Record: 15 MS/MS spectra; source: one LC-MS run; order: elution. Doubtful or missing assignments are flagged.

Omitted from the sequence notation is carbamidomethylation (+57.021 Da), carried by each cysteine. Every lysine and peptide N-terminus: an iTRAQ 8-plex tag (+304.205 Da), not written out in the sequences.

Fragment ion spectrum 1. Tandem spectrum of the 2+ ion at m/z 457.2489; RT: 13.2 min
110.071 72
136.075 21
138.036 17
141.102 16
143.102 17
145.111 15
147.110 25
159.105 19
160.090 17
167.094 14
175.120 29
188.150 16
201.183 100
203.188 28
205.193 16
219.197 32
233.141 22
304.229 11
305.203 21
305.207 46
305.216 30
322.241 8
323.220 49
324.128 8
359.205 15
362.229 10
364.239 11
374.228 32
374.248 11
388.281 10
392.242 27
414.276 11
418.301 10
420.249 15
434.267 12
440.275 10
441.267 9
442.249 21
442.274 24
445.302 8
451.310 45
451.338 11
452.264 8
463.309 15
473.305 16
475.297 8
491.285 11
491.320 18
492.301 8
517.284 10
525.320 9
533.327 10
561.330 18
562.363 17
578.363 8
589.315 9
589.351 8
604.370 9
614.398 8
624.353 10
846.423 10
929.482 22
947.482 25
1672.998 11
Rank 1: unassigned

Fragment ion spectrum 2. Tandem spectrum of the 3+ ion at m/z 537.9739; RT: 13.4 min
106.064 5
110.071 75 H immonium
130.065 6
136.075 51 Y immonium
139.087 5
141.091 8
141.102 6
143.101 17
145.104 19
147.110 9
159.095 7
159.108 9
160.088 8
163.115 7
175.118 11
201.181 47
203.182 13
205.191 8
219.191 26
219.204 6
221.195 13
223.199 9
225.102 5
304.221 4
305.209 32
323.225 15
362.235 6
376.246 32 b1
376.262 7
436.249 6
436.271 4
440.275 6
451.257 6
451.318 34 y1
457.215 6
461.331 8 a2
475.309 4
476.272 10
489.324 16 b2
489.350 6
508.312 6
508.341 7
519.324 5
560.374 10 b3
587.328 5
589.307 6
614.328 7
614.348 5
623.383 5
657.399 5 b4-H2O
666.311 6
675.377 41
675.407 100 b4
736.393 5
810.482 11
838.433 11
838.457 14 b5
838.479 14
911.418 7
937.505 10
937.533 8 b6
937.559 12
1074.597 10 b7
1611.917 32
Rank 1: ALADYVHSK, probability 90%
Chemical formula: C59[13C]14H118N18[15N]2O20 | Backbone bonds with an ion: 8 of 8 | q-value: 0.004

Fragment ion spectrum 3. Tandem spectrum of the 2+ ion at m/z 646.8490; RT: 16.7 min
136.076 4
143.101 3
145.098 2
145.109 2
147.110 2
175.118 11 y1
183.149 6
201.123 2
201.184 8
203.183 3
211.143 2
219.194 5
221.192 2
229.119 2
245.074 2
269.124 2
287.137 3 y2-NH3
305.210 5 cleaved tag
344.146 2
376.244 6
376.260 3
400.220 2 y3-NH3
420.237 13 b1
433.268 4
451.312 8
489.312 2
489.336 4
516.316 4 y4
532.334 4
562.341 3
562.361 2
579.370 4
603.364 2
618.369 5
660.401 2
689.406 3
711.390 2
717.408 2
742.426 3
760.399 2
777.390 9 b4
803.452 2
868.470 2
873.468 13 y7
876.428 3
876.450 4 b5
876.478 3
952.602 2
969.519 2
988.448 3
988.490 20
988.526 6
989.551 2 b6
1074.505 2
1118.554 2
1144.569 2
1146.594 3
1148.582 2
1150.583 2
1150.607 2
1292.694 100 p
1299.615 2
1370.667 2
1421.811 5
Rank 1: DLDEVIER, probability 60%

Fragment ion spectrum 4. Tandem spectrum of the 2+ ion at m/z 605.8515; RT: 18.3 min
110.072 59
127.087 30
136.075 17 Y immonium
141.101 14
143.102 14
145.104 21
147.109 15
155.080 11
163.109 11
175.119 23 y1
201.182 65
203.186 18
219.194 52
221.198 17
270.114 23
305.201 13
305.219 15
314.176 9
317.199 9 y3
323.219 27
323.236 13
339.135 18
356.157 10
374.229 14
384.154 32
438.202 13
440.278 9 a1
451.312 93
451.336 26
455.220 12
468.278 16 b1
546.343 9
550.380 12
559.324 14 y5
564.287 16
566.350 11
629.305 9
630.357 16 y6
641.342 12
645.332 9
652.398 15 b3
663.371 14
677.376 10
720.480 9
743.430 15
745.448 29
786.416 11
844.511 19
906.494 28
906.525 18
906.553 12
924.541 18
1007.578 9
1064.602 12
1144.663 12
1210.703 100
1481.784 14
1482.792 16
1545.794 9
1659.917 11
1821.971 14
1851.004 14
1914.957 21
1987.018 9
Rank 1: YLALEAAR, probability 75%

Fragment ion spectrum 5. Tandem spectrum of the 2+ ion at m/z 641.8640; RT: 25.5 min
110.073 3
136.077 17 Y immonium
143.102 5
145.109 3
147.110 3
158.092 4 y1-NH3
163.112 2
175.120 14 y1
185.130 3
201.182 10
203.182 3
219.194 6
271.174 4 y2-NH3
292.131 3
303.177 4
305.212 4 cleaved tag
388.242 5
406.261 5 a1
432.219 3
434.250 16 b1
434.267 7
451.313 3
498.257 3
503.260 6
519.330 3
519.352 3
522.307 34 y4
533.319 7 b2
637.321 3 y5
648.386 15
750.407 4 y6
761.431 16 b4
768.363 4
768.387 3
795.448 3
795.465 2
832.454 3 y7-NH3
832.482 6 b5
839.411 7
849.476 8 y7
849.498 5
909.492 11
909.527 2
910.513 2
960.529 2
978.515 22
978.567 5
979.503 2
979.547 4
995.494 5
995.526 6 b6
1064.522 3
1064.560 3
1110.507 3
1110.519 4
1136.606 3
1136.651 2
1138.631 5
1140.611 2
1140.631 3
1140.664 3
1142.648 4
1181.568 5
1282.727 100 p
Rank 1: EVLDAYLR, probability 95%
Chemical formula: C51[13C]7H95N14[15N]O17 | Backbone bonds with an ion: 7 of 7 | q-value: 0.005

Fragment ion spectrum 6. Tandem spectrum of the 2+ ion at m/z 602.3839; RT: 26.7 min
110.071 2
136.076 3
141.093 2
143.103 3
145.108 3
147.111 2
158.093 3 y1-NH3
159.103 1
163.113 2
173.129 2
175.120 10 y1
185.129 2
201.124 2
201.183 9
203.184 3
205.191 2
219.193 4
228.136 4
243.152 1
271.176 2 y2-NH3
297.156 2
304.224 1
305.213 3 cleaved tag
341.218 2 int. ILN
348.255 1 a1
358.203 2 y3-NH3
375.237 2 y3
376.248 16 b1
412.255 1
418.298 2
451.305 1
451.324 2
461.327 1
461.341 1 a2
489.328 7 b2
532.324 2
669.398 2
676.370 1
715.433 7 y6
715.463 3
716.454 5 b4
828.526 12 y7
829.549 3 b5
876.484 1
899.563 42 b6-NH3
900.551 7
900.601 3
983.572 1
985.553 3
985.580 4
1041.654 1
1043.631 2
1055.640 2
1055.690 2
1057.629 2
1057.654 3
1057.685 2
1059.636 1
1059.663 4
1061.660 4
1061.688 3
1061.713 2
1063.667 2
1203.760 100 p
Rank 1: AILNLSLR, probability 50%

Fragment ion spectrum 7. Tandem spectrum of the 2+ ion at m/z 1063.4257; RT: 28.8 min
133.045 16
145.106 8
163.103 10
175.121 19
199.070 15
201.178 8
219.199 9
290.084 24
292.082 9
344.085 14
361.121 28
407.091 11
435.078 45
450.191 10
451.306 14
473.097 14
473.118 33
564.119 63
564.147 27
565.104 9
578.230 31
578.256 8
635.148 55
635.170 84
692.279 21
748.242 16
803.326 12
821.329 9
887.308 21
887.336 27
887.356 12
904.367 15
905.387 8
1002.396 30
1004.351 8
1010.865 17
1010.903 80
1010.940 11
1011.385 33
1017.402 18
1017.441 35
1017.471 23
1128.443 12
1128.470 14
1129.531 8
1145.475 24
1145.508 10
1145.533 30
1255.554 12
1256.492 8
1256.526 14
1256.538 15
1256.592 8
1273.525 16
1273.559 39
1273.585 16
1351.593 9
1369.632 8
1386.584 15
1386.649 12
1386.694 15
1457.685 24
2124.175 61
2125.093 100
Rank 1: none found

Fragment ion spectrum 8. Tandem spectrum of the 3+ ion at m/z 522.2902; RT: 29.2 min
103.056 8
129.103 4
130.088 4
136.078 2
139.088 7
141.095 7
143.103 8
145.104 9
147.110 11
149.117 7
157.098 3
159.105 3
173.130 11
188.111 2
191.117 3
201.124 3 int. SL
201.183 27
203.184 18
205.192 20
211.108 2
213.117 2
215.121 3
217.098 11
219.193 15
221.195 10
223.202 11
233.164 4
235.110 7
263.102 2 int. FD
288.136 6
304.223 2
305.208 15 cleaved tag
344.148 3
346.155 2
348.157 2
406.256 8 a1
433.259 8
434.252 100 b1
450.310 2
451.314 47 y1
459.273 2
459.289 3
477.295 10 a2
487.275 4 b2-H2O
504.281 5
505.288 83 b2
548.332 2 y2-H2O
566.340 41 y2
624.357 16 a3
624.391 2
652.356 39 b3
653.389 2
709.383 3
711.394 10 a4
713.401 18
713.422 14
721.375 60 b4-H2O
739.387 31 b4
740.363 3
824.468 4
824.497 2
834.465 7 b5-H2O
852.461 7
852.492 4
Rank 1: EAFSLFDK, probability 98%
Chemical formula: C59[13C]14H113N15[15N]2O20 | Backbone bonds with an ion: 6 of 7 | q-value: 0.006

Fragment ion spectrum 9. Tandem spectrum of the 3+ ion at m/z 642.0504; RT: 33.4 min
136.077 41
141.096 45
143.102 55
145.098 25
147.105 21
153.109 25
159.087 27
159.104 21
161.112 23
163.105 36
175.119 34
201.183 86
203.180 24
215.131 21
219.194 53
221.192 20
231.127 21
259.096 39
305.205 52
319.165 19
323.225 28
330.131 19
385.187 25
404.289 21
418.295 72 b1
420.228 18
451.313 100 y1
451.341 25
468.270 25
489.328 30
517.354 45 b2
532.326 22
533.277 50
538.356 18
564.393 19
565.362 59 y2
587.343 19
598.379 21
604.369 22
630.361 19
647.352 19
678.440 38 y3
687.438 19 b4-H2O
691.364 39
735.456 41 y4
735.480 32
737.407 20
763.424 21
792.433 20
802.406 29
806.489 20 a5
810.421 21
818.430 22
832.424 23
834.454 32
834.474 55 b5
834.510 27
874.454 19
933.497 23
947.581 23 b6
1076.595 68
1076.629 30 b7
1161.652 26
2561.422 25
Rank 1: IVTSEIEIGLNK, probability 98%
Chemical formula: C72[13C]14H150N20[15N]2O26 | Backbone bonds with an ion: 9 of 11 | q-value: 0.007

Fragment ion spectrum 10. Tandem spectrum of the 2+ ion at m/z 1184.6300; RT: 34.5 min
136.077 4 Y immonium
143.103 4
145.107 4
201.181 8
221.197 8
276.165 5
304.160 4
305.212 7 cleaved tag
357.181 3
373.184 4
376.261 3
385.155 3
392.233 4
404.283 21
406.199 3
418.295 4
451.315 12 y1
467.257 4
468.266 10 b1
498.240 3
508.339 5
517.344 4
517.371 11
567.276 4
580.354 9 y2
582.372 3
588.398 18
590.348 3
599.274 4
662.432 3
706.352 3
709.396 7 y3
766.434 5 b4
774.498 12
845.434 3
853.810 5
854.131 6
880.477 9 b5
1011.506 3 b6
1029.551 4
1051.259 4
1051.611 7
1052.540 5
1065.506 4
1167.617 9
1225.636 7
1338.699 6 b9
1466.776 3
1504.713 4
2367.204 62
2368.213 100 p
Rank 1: YLQGNMVDLSFSEEK, probability 90%
Chemical formula: C91[13C]14H166N24[15N]2O33S | Backbone bonds with an ion: 8 of 14 | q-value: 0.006

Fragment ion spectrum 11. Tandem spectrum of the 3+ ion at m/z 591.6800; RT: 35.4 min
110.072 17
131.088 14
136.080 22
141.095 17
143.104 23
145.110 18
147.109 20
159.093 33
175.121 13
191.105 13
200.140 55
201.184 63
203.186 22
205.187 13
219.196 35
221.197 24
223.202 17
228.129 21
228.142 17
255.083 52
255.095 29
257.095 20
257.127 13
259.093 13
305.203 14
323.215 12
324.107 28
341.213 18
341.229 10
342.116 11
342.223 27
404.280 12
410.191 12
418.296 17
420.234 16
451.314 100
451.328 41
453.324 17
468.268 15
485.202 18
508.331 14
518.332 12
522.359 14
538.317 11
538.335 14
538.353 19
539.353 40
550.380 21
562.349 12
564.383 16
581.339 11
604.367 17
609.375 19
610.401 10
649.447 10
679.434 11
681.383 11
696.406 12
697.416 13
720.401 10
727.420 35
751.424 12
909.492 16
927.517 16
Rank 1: unidentified

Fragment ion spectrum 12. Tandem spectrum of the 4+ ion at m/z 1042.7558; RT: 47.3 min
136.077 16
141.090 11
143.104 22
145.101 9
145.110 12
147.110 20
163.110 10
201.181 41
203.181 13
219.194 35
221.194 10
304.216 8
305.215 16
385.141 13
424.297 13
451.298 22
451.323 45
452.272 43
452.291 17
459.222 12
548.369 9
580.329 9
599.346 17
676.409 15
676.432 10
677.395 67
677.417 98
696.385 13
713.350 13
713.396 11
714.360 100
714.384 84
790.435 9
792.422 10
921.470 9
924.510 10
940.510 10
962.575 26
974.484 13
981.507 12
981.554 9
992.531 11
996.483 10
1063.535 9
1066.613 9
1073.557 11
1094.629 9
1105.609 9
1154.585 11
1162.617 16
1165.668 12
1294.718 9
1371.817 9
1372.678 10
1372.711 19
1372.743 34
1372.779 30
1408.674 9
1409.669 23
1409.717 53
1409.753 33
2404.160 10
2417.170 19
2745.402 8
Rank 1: unassigned

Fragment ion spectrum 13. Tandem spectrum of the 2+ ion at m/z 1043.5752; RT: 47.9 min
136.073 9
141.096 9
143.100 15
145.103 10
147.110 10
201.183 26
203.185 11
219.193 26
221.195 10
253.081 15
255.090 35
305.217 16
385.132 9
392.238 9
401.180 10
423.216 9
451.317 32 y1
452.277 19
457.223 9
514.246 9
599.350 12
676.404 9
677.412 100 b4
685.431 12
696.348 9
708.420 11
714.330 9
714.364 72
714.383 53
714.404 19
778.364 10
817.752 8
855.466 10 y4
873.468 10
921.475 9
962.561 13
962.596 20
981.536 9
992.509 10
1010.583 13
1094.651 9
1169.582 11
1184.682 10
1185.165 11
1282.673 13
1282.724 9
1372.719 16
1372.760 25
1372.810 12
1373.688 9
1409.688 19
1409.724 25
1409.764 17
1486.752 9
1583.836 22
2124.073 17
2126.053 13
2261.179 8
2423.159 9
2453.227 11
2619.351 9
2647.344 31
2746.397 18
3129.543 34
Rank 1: TVTADIGRIFCPK, probability 40% or HYSSGRLVKDCR, probability 5%
The evidence is split between these peptides.

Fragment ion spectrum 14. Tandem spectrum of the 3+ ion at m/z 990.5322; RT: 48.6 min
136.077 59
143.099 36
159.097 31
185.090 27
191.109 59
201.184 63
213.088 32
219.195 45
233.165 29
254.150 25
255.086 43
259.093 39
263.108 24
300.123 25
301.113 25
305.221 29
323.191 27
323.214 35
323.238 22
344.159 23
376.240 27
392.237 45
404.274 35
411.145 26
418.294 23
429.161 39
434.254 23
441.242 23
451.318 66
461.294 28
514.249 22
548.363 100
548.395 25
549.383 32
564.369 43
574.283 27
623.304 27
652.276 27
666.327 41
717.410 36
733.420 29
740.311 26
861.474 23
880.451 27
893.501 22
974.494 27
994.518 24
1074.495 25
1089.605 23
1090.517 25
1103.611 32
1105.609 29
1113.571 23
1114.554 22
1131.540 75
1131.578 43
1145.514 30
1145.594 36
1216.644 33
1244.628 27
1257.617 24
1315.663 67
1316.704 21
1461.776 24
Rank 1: none found

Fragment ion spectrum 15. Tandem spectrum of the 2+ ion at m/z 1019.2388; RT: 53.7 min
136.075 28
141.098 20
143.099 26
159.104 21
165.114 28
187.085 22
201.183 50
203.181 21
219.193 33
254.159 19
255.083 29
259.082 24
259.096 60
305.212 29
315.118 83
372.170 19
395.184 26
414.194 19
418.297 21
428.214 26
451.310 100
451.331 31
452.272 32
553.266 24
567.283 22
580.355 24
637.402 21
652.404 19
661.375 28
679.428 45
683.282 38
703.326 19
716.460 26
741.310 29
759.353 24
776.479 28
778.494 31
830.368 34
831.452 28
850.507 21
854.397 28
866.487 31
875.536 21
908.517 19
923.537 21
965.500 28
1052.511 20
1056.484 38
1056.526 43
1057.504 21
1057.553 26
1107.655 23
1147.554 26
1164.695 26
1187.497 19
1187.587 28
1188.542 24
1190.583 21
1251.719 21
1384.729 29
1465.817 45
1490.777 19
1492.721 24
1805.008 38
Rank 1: no confident match

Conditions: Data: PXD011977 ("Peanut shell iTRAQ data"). Species of origin: Arachis hypogaea. Recorded for this sample: run type: fraction series; material: shell; extract: high-pH reversed-phase peptide fraction; itraq channels: mixed treatment conditions. Enzyme: trypsin. Acquisition instrument: TripleTOF 5600.